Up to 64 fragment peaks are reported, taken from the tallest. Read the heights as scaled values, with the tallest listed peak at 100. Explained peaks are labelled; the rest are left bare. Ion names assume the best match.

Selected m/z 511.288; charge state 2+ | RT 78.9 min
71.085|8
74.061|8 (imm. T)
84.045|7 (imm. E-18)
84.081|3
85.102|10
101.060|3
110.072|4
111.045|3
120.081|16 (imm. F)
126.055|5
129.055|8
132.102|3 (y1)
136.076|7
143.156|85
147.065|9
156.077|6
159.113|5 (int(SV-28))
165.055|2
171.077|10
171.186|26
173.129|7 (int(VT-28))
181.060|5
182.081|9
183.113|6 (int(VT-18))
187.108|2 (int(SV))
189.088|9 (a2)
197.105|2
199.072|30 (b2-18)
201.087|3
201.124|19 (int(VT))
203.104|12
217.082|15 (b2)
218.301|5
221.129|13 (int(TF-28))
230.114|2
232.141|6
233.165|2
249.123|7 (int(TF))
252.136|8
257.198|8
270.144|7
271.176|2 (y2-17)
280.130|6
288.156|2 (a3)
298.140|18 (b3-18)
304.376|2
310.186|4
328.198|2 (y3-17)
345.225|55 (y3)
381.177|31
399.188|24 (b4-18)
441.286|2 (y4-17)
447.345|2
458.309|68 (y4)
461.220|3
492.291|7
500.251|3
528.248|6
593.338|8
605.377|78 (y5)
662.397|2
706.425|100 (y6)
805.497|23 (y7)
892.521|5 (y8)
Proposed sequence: ESVTFIGRL
Certainty: very high, 99%
Runners-up: nothing close
Modifications: none
Formula: C46H76N12O14
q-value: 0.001
Species: Homo sapiens
Observed mass: 1020.561 Da
Stretches of unproven order: G7-R8

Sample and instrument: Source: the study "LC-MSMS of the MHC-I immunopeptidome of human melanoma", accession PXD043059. The sample originates from Homo sapiens. Recorded for this sample: extract: MHC class I immunoprecipitated peptides. The analysis was done without digesting the sample with a protease. The spectra were recorded on orbitrap.